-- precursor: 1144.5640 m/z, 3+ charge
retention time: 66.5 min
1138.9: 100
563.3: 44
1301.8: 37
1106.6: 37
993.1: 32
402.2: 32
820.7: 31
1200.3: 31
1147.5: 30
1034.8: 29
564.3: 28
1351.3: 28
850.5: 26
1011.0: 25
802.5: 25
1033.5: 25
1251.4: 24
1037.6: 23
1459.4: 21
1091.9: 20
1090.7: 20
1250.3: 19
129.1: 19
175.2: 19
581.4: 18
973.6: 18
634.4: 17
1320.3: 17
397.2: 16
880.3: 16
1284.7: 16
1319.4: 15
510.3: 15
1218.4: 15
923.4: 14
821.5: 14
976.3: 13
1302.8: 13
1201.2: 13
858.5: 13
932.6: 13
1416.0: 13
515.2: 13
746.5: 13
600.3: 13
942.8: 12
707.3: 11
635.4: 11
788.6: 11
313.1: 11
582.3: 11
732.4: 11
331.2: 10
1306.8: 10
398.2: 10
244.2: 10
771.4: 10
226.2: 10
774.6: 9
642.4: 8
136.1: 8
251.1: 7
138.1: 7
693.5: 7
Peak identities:
y1	175.2
y6	746.5
y7	932.6
y8	1033.5
y21(2+)	1251.4
y22(2+)	1301.8
y23(2+)	1351.3
y24(2+)	1416.0
y25(2+)	1459.4
y26(3+)	1011.0
y27(3+)	1034.8
y29(3+)	1106.6
b3	331.2
b4	402.2
b5	515.2
b11	1147.5
b22(2+)	1200.3
b3-H2O	313.1
y5-NH3 or y10(2+)	642.4
precursor-H2O(3+)	1138.9
Hits:
1) DSQALSEVTTDKGEKESLETHLTWSEELLR - 0.90
Mods: none | Molecular formula: C146H235N39O56 | Theoretical neutral mass: 3430.6740 Da | Explained intensity: 43% | Bonds covered: 13 of 29 | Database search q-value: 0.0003 | Source protein: Pericentrin (Pcnt, P48725) | Location: 2070-2099 | Protein's organism: Mus musculus | Observed mass: 3430.670 Da

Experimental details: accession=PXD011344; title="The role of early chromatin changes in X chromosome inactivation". Sampled organism(s): Mus musculus. Sample details: strain: TX1072 female embryonic stem cell line or derived clone; material: embryonic stem cell nuclear extract; extract: anti-FLAG immunoprecipitation, on-bead digest. Enzyme: trypsin. Measured on Orbitrap Fusion (HCD). Expect fragment mass errors of up to 0.5 m/z.